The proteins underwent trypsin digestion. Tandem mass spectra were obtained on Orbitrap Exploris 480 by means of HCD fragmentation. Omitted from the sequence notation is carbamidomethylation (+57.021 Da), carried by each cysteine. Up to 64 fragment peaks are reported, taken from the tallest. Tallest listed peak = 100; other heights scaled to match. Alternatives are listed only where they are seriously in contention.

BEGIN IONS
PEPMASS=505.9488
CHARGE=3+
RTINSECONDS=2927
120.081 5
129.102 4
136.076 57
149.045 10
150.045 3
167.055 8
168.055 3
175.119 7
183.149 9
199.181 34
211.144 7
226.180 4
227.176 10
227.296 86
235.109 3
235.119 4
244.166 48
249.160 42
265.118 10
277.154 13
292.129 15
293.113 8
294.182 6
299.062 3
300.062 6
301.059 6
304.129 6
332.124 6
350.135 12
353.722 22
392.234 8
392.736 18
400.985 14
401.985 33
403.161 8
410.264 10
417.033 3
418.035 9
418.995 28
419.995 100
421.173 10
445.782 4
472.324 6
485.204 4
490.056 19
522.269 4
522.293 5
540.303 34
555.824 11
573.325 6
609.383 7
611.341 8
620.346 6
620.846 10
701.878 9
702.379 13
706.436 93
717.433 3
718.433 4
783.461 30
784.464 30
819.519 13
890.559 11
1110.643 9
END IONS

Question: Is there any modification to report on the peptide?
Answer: Negative.

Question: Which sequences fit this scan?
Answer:
1. IYEGYALPHAILR (0.99)

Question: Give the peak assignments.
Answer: 136.076 = immonium Y, 175.119 = y1, 249.160 = a2, 277.154 = b2, 292.129 = internal GYA, 332.124 = internal YEG-18, 350.135 = internal YEG, 353.722 = y6^2, 410.264 = y7^2, 421.173 = internal EGYA, 445.782 = y8^2, 472.324 = y4, 555.824 = y10^2, 609.383 = y5, 611.341 = y11-18^2, 620.346 = y11^2, 701.878 = y12^2, 702.379 = y12^2 13C, 706.436 = y6, 819.519 = y7, 890.559 = y8, 1110.643 = y10